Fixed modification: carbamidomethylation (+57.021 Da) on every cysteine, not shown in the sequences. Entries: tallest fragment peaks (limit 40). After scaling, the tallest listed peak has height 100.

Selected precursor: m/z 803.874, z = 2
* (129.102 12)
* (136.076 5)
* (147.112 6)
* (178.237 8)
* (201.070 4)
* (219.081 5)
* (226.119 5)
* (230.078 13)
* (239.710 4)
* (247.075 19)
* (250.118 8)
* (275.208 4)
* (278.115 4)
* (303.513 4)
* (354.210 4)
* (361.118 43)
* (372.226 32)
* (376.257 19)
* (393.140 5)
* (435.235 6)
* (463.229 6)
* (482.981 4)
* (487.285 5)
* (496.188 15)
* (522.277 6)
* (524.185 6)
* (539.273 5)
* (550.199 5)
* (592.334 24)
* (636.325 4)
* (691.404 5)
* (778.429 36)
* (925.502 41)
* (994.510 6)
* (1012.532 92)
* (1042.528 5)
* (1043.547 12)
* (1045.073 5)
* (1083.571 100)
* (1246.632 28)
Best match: MDNYASFSVSETKK
Estimated confidence: confident, 99%
Molecular formula: C69H107N17O25S
Monoisotopic mass: 1605.7345 Da
Observed mass: 1605.733 Da
Assigned peaks:
y1 +K: 147.112
y2 +K: 275.208
y3 +T: 376.257
y5 +SE: 592.334
y6 +V: 691.404
y7 +S: 778.429
y8 +F: 925.502
y9 +S: 1012.532
y10 +A: 1083.571
y11 +Y: 1246.632
b2 +MD: 247.075
b3 +N: 361.118
b4 +Y: 524.185
y1-H2O: 129.102
y4-H2O: 487.285
y9-H2O: 994.510
a2: 219.081
a4: 496.188
internal-DN: 230.078
internal-NY-CO: 250.118
internal-NY: 278.115
internal-DNY: 393.140
Y immonium: 136.076

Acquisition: The study's record names Spodoptera frugiperda and Trichoplusia ni. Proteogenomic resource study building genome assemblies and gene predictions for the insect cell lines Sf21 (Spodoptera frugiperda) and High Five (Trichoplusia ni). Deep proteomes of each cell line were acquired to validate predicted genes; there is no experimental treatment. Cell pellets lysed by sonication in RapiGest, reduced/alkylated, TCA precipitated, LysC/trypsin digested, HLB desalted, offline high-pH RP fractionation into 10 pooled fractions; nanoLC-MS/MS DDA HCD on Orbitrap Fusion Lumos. Conditions of this sample: strain: High Five; material: cells; extract: tryptic peptides, high pH reversed-phase prefractionated; method: MaxQuant Andromeda peak list, HCD FTMS. Digested with trypsin. Multiply charged fragments may be listed at their singly charged m/z, since the data were charge-deconvoluted.